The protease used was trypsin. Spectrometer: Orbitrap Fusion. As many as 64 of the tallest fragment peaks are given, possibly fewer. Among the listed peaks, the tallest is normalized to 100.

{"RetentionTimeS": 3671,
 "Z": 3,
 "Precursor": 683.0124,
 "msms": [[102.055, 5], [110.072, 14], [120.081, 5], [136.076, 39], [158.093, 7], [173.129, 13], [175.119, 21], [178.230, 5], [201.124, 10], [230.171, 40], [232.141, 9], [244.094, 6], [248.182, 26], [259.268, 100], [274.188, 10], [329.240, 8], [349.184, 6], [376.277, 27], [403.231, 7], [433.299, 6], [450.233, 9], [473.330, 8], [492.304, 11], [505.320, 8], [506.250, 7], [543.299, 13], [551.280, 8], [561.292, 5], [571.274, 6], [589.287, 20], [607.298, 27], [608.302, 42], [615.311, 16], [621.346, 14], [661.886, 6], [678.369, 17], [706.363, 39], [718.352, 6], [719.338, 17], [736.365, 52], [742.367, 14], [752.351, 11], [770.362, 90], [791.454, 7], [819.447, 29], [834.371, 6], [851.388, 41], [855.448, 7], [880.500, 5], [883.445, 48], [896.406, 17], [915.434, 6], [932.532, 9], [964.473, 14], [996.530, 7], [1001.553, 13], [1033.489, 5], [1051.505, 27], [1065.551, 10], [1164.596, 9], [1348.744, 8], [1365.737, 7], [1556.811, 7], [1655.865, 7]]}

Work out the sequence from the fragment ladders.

Precursor at m/z 683.0124 and 3+, hence neutral mass 2046.015 Da.

y ladder from the C-terminus, baseline water + proton = 19.018:
y1 175.119: +156.101 = R
y3 349.184: +174.065 = tentatively S + S
y4 450.233: +101.049 = T
y5 551.280: +101.047 = T
y6 608.302: +57.022 = G
y7 736.365: +128.063 = Q
y8 851.388: +115.023 = D
y9 964.473: +113.085 = L/I
y10 1051.505: +87.032 = S
y11 1164.596: +113.091 = L/I
Final y -> MH+: 882.43 = residues left unassigned

With a proton (1.007) as the starting point, the b ladder from the N-terminus reads:
b2 506.250: +505.243 = maybe E + M(+15.99), after taking off the terminal +229.16; order not shown
b3 607.298: +101.048 = T
b4 770.362: +163.064 = Y
b5 883.445: +113.083 = L/I
b6 996.530: +113.085 = L/I

Putting the steps together: {505.243}TYLLSLDQGTT{174.065}R. This is not a full sequence. Leu and Ile weigh the same, so both are written L.

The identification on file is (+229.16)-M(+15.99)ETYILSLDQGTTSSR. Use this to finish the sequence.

505.243: (+229.16)-M(+15.99)E, 505.241 by calculation
174.065: SS, 174.064 by calculation
Total: 2046.014 Da calculated, 2046.015 Da from the precursor.

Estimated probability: 99%
Fragment ions:
102.055,E immonium
136.076,Y immonium
158.093,y1-NH3
173.129,int. LS-CO
175.119,y1
201.124,int. LS
230.171,tag ion
244.094,int. DQ
349.184,y3
450.233,y4
506.250,b2
543.299,b3-CH4SO
551.280,y5
589.287,b3-H2O
607.298,b3
608.302,y6
706.363,b4-CH4SO
718.352,y7-H2O
719.338,y7-NH3
736.365,y7
742.367,a4
752.351,b4-H2O
770.362,b4
819.447,b5-CH4SO
851.388,y8
855.448,a5
883.445,b5
932.532,b6-CH4SO
964.473,y9
996.530,b6
1033.489,y10-H2O
1051.505,y10
1065.551,b7-H2O
1164.596,y11